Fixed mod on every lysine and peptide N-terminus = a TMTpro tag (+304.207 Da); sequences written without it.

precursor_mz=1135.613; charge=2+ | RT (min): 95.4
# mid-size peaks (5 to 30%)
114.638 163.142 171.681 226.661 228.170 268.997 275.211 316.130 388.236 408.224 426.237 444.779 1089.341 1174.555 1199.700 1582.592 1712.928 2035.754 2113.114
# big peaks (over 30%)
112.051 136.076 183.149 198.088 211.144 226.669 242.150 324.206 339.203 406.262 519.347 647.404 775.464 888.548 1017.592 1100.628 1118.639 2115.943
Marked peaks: b1+ 406.26, b2+ 519.35, b3+ 647.40, b4+ 775.46, b5+ 888.55, b6+ 1017.59, b7+ 1118.64, b7-H2O+ 1100.63, b8-H2O+ 1199.70, internal PL-CO 183.15, internal PL 211.14, internal IQ 242.15, internal PLQ 339.20, internal PLQS 426.24, immonium Y 136.08
Best match: TIQQLETVLGEPLQSYF
How sure: probable, 90%
Mods: only the fixed ones
Chemical formula: C98[13C]7H165N21[15N]2O32
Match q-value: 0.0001
Organism: Homo sapiens
Measured neutral mass: 2269.211 Da
Order not fixed by the main ion series: V8-F17

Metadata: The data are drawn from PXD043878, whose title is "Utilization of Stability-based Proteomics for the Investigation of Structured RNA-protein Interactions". The sample under study is from Homo sapiens. Conditions of this sample: strain: LNCaP; material: nuclear lysate. The peptides come from proteins digested with trypsin. Measured on Orbitrap Exploris 480 (HCD).